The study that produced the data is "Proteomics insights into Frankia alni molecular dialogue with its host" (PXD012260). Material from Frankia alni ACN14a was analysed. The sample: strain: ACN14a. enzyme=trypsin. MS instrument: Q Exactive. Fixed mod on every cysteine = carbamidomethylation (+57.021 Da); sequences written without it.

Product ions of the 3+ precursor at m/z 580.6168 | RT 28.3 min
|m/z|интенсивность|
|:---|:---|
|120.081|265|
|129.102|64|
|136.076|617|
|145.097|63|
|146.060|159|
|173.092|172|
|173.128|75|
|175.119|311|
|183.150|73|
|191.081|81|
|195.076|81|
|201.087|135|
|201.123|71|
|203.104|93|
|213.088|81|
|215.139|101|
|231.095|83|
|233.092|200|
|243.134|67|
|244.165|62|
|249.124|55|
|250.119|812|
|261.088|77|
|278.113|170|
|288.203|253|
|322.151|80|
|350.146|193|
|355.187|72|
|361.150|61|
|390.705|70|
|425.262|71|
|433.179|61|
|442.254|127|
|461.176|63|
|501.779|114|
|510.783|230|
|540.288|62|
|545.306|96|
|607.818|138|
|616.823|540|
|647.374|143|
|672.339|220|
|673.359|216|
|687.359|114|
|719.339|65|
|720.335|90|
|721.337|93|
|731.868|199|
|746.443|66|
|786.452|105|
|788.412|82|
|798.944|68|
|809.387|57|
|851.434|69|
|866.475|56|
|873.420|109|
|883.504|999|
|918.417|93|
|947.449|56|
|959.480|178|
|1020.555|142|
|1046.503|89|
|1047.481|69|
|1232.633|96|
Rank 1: NYTEPDHPLQQEIR (high)
Modifications: none
Formula: C75H114N22O26
Calculated mass: 1738.8275 Da
Explained intensity: 62%
Cleavages seen: 9 of 13
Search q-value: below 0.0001
Protein: Asparaginase (FRAAL0720, Q0RSR6)
Order not shown by the fragments: N1-Y2, T3-E4, P5-D6, Q11-E12
Explained peaks:
  883.504 y7
  250.119 a2
  136.076 immonium Y
  616.823 y10(2+)
  175.119 y1
  288.203 y2
  510.783 y8(2+)
  672.339 y11-H2O(2+)
  673.359 y5
  731.868 y12(2+)
  350.146 int. PDH
  278.113 b2
  1020.555 y8
  607.818 y10-H2O(2+)
  442.254 y7(2+)
  501.779 y8-H2O(2+)
  786.452 y6
  215.139 int. EI-CO
  1232.633 y10
  545.306 y4
  213.088 int. PD
  261.088 b2-NH3
  243.134 int. EI
  361.150 b3-H2O
  866.475 y7-NH3